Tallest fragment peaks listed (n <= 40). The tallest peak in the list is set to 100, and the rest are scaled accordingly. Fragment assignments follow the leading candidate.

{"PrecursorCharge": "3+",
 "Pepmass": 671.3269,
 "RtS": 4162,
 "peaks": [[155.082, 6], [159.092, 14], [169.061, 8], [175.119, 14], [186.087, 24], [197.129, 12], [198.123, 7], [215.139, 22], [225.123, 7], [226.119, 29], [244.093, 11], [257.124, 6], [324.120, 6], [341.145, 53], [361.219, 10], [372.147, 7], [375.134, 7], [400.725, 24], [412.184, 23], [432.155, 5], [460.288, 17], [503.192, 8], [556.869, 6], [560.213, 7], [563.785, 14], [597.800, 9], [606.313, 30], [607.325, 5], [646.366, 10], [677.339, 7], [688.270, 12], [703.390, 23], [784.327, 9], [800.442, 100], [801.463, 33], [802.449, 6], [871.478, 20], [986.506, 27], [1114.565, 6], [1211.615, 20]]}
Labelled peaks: 155.082 = int. PG; 159.092 = imm(W); 169.061 = b2-NH3; 175.119 = y1; 186.087 = b2; 198.123 = int. PQ-CO; 226.119 = int. PQ; 244.093 = int. DQ; 257.124 = int. QQ; 341.145 = int. PQD; 361.219 = y3; 375.134 = int. QMD; 400.725 = y7++; 412.184 = int. PQDA; 432.155 = b4; 460.288 = y4; 503.192 = int. QMDQ; 560.213 = b5; 597.800 = y11-NH3++; 606.313 = y11++; 646.366 = y5; 688.270 = b6; 703.390 = y6; 784.327 = b7-NH3; 800.442 = y7; 871.478 = y8; 986.506 = y9; 1114.565 = y10; 1211.615 = y11
Peptide call: GQMDQQIPQDAPGWVVSR (99%)
Elemental formula: C86H134N26O28S
Theoretical neutral mass: 2010.9582 Da
Error: +0.4 ppm
Explained intensity: 81%
Cleavages seen: 14 of 17
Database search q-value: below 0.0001
Source protein: Colicin V production protein (Pden_3940, A1B912)
Protein positions: 157-174
Species: Paracoccus denitrificans
Order taken from the database: G1-Q2, M3-D4, V16-S17

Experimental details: The sample originates from Paracoccus denitrificans PD1222. Recorded for this sample: strain: PD1222; material: cells; time: mid-exponential phase; extract: SDS lysate, tryptic peptides (SP3). Protease: trypsin. These spectra were measured on Q Exactive.